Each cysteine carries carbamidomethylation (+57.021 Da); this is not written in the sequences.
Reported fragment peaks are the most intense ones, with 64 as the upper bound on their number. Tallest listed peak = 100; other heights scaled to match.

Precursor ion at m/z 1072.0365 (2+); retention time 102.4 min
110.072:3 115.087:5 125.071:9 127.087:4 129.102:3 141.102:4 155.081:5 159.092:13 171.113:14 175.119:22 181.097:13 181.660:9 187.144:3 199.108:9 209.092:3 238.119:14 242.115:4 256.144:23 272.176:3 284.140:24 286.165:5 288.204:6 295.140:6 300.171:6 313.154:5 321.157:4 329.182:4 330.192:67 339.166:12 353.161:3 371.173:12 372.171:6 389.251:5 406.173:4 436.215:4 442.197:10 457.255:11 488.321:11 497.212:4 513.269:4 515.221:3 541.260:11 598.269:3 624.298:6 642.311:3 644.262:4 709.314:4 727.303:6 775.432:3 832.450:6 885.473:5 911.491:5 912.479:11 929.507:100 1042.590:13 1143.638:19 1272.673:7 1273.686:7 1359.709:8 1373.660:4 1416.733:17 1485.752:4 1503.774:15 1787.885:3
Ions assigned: {"175.119": "y1 +R", "288.204": "y2 +L", "389.251": "y3 +T", "488.321": "y4 +V", "775.432": "y7 +GTE", "832.450": "y8 +G", "929.507": "y9 +P", "1042.590": "y10 +L", "1143.638": "y11 +T", "1272.673": "y12 +E", "1359.709": "y13 +S", "1416.733": "y14 +G", "1503.774": "y15 +S", "911.491": "y9-H2O", "912.479": "y9-NH3", "1485.752": "y15-H2O", "238.119": "b3-H2O", "339.166": "b4-H2O", "436.215": "b5-H2O", "127.087": "internal GP-CO", "155.081": "internal GP", "171.113": "internal PT-CO", "181.097": "internal PT-H2O", "199.108": "internal PT", "256.144": "internal PW-CO", "284.140": "internal PW", "313.154": "internal PGGT", "353.161": "internal PWS-H2O", "371.173": "internal PWS", "442.197": "internal PGGTE", "541.260": "internal PGGTEV", "159.092": "immonium W", "1273.686": "y12 13C"}
Best hit: TGPTPWSGSETLPGGTEVTLR
Conf.: very high
Runners-up: none
Elemental formula: C93H147N25O33
Theoretical neutral mass: 2142.0593 Da
Mass error: -0.4 ppm
Share of listed intensity explained: 68%
Cleavages seen: 13 of 20
Order not fixed by the main ion series: T1-W6, G15-E17

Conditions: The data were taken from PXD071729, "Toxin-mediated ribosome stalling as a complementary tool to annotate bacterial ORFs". The biological material was derived from Mycobacterium tuberculosis H37Rv. Proteolysis: trypsin. The experiment used Orbitrap Eclipse as its mass spectrometer.